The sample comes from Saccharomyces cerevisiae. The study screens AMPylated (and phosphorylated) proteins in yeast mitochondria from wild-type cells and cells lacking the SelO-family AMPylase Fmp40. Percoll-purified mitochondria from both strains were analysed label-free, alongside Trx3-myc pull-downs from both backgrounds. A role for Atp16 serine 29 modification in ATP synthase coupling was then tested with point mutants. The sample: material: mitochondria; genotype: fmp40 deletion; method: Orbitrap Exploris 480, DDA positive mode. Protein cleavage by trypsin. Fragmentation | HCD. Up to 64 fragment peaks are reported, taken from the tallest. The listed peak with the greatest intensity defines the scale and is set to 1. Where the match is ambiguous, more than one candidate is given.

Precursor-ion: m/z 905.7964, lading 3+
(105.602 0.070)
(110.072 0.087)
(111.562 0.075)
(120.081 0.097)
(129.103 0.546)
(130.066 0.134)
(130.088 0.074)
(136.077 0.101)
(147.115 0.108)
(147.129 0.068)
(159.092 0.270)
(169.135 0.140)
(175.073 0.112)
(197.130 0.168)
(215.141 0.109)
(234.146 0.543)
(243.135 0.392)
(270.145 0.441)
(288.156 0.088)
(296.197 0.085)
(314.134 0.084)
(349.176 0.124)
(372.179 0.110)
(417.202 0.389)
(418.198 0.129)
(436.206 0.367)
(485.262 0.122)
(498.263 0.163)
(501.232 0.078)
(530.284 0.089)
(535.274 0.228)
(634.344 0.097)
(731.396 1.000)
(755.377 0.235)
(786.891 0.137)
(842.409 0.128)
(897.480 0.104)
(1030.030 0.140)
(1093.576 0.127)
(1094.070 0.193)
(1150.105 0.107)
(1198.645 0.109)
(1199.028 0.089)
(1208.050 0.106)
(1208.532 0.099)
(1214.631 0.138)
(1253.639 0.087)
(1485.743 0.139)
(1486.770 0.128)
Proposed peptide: SSLEIELEELSPEKDWVPVVSN(+0.98)SK (near certain)
Chemical formula: C120H191N27O44 | Monoisotopic mass: 2714.3538 Da | Intensity explained: 75%
Matched peaks:
147.115 y(1)+ +K
234.146 y(2)+ +S
349.176 y(3)+ +N(+0.98)
436.206 y(4)+ +S
535.274 y(5)+ +V
634.344 y(6)+ +V
731.396 y(7)+ +P
1485.743 y(13)+
786.891 y(14)++ +S
1150.105 y(20)++
1214.631 y(21)++ +E
175.073 b(2)+ +SS
288.156 b(3)+ +L
417.202 b(4)+ +E
530.284 b(5)+ +I
129.103 y(1)-H2O+
130.088 y(1)-NH3+
418.198 y(4)-H2O+
270.145 b(3)-H2O+
169.135 VP-CO internal
197.130 VP internal
215.141 LE-CO internal
243.135 LE internal
296.197 VPV internal
314.134 SPE internal
372.179 EIE internal
485.262 LEIE internal
755.377 PEKDWV internal
159.092 imm(W)